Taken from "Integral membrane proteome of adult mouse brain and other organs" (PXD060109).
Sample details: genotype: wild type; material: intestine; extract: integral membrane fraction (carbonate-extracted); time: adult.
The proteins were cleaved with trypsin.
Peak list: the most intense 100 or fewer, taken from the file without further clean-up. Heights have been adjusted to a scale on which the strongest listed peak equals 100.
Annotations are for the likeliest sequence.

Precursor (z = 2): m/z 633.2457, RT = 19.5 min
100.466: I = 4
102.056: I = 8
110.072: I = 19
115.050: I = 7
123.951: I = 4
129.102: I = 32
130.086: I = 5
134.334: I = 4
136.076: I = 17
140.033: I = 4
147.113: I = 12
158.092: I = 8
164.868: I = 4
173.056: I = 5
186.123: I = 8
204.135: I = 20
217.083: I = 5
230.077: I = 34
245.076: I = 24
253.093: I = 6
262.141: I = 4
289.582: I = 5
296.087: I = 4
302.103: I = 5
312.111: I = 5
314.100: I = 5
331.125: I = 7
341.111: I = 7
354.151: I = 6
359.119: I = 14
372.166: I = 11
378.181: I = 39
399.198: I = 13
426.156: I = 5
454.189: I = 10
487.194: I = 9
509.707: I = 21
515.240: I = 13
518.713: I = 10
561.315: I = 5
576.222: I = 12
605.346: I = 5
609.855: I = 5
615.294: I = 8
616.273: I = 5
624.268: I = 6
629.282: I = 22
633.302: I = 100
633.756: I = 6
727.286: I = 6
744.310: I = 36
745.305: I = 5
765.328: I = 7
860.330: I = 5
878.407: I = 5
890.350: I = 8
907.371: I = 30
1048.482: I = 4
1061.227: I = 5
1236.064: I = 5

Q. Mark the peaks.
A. 147.113 y1; 204.135 y2; 378.181 y3; 515.240 y4; 629.282 y5; 744.310 y6; 907.371 y7; 454.189 y7 2+; 518.713 y8 2+; 576.222 y9 2+; 115.050 b2; 230.077 b3; 359.119 b4; 129.102 y1-H2O; 130.086 y1-NH3; 186.123 y2-H2O; 727.286 y6-NH3; 890.350 y7-NH3; 509.707 y8-H2O 2+; 341.111 b4-H2O; 331.125 a4; 173.056 internal GD; 217.083 internal DE-CO; 245.076 internal DE; 312.111 internal HC[+71.0371]; 426.156 internal NHC[+71.0371]; 102.056 immonium E; 110.072 immonium H; 136.076 immonium Y

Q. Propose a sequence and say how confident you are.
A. GGDEYDNHC[+71.0371]GK (0.90)